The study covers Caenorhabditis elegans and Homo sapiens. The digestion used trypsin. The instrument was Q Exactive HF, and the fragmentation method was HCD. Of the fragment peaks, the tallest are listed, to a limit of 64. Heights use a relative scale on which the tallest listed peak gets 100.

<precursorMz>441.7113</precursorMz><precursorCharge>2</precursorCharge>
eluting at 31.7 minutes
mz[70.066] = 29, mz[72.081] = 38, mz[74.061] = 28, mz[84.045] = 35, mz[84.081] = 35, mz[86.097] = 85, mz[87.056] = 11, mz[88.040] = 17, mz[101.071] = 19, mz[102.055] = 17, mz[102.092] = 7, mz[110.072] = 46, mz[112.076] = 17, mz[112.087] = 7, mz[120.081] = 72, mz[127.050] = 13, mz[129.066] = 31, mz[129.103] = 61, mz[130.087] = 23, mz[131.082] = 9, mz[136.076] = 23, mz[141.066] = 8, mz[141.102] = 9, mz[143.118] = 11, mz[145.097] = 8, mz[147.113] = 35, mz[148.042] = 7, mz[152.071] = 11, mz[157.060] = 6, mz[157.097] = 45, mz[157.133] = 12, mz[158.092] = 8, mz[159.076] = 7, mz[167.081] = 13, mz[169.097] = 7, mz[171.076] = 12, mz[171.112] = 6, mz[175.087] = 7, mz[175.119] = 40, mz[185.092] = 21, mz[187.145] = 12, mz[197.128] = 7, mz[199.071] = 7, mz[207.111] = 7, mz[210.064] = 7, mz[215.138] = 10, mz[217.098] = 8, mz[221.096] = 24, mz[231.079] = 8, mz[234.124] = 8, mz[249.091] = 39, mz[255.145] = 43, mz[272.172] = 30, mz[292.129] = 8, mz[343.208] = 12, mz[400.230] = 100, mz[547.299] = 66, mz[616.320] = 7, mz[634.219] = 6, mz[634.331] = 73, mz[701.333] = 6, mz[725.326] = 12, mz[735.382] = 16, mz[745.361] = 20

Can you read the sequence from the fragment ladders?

Precursor at m/z 441.7113 and 2+, hence neutral mass 881.408 Da.

y series read C-terminus first; origin at water plus a proton (19.018):
y1 175.119: +156.101 = R
y2 272.172: +97.053 = P
y3 343.208: +71.036 = A
y4 400.230: +57.022 = G
y5 547.299: +147.069 = F
y6 634.331: +87.032 = S
y7 735.382: +101.051 = T
Interval from the last y ion to the full peptide (MH+): 147.03 = M(+15.99)

Sequence matched: M[Oxidation]TSFGAPR (theoretical mass 881.407 Da).

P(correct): 99%
Assignments:
400.23	y4+
634.33	y6+
120.08	imm F
547.30	y5+
255.15	y2-NH3+
175.12	y1+
249.09	b2+
272.17	y2+
70.07	imm P
74.06	imm T
221.10	a2+
185.09	b2-CH4SO+
735.38	y7+
343.21	y3+
231.08	b2-H2O+
158.09	y1-NH3+
292.13	internal SFG
112.09	imm R-NH3
616.32	y6-H2O+